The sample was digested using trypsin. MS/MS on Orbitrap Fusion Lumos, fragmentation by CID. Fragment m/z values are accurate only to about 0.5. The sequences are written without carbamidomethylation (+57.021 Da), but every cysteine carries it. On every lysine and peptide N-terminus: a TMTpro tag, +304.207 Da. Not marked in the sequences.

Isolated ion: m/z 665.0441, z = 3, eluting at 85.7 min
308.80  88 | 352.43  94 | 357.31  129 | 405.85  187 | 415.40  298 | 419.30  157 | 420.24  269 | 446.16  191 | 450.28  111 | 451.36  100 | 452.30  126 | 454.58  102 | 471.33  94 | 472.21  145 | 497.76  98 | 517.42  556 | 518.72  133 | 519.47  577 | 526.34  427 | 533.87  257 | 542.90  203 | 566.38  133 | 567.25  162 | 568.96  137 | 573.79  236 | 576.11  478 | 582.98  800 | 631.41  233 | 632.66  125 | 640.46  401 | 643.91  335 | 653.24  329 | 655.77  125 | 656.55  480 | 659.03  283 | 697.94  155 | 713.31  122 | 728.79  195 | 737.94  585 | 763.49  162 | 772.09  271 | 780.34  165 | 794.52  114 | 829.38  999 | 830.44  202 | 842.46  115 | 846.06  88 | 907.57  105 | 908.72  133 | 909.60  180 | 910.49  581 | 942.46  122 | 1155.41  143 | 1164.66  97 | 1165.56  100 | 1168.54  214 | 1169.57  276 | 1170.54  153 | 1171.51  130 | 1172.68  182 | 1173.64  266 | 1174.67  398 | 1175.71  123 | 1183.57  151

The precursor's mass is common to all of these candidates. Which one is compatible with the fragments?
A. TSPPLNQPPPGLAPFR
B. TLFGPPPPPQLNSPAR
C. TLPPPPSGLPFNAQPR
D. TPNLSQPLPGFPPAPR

It is C, TLPPPPSGLPFNAQPR. Matched b and y ions per candidate: 3 for A, 5 for B, 13 for C and 5 for D.

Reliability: 99%
Fragment assignments:
829.38 → y7
582.98 → b9++
737.94 → y14++
910.49 → b15++
519.47 → b2
517.42 → b8-H2O++
526.34 → b8++
415.40 → y7++
631.41 → b10++
830.44 → y7 M+1
567.25 → y5-H2O
1183.57 → y11
472.21 → y8++
942.46 → y8
713.31 → b4
794.52 → y15++
907.57 → b6
1164.66 → b9
471.33 → y4